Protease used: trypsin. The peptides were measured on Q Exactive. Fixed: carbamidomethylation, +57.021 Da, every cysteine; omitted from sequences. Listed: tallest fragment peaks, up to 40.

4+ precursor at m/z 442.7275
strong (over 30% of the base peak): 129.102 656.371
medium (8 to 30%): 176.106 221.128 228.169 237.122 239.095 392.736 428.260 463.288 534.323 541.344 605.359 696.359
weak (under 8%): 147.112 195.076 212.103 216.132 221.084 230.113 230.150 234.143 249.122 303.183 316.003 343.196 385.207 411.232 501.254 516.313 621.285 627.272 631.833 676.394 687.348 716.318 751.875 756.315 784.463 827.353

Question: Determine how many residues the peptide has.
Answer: 16 amino acid residues.

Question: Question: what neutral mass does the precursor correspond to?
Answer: The value is 1766.881 Da, the product of (m/z − 1.00728) and 4.

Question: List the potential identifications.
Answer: FTQETREEAAAATKSK
Assignment confidence: 99%

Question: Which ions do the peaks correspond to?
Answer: y1-H2O (129.102), y1 (147.112), y2-H2O (216.132), a2 (221.128), y2 (234.143), b2 (249.122), y6^2 (303.183), y4 (463.288), y5-H2O (516.313), y5 (534.323), y6 (605.359), y12^2 (631.833), y7 (676.394), y13-H2O^2 (687.348), y13^2 (696.359), y14-NH3^2 (751.875)

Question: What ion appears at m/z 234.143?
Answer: m/z 234.143 represents y2, namely the last 2 residues (SK), charge 1+.